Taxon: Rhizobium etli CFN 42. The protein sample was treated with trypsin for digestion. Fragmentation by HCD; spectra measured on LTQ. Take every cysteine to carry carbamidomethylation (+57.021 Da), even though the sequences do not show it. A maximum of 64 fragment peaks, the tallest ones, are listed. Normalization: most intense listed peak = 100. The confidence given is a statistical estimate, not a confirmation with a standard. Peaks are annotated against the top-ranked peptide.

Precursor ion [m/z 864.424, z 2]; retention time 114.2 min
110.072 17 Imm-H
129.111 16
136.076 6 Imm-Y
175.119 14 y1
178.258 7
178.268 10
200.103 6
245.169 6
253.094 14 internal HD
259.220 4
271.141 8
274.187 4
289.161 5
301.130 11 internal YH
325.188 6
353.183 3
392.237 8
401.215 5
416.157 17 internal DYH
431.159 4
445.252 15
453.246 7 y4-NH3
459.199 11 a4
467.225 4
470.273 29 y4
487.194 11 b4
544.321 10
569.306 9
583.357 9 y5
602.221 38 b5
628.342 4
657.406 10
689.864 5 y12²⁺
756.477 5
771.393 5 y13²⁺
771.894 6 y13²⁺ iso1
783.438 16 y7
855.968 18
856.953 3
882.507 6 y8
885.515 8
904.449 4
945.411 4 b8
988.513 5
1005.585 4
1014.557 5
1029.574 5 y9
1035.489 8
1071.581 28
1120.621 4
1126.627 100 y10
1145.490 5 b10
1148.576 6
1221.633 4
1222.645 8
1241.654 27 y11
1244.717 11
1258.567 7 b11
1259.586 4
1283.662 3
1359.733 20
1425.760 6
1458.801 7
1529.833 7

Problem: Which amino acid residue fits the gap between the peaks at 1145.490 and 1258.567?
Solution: A gap of 113.077 fits leucine or isoleucine (L/I), residue mass 113.084.

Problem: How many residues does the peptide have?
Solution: A total of 15 residues.

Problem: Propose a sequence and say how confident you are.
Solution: ADYHDPFVAEIPPTR
Assignment confidence: very high, 99%

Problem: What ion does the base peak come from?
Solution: What appears at m/z 1126.627 is y10, namely the last 10 residues (PFVAEIPPTR), charge 1+.

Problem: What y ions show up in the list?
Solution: y1, y4, y5, y7, y8, y9, y10, y11, y12 and y13.

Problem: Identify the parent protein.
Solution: Probable UDP-glucose 6-dehydrogenase/GDP-mannose 6-dehydrogenase protein (RHE_PE00044, Q2K037), residues 496 to 510.

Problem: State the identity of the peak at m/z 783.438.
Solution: The m/z 783.438 peak is y7, meaning the last 7 residues (AEIPPTR), charge 1+.